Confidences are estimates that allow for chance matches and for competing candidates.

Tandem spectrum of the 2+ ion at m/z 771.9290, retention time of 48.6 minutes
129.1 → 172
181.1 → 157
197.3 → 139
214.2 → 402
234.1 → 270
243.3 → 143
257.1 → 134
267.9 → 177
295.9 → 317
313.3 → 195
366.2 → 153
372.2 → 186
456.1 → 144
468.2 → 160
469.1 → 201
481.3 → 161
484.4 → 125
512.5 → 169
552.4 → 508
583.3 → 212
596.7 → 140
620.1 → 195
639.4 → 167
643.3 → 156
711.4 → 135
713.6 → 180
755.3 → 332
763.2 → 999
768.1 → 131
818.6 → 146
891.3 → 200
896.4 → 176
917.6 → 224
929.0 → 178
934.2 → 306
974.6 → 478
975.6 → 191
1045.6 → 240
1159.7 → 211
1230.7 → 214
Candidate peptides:
- QIAANAGVEGSIVVSK | 0.90
PTMs: none
Elemental formula: C66H115N19O23
Monoisotopic mass: 1541.8413 Da
Error: +1.4 ppm
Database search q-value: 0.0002
Taxon: Methylorubrum extorquens
Precursor neutral mass: 1541.843 Da
Order not shown by the fragments: Q1-A3, E9-V14, S15-K16
Annotation: y1-H2O at 129.1, a2 at 214.2, y2 at 234.1, b3 at 313.3, b4-H2O at 366.2, b5-NH3 at 481.3, b6-NH3 at 552.4, precursor-H2O²⁺ at 763.2, y8 at 818.6, y9 at 917.6, y10 at 974.6, y10+i at 975.6, y11 at 1045.6, y12 at 1159.7, y13 at 1230.7

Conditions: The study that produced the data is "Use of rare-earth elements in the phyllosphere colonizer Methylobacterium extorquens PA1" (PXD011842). Organism of origin: Methylorubrum extorquens PA1. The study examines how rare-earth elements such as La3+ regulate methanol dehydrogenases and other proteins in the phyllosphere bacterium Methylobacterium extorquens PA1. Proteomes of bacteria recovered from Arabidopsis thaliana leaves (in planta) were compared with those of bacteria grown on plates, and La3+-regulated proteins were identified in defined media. Experimental condition: strain: PA1; material: bacterial cells; setting: in planta (Arabidopsis thaliana phyllosphere). Protein digestion was performed with trypsin. For these measurements the instrument was Orbitrap Fusion and fragmentation was done by HCD. Fragments were measured at unit resolution, so match them within 0.5 m/z.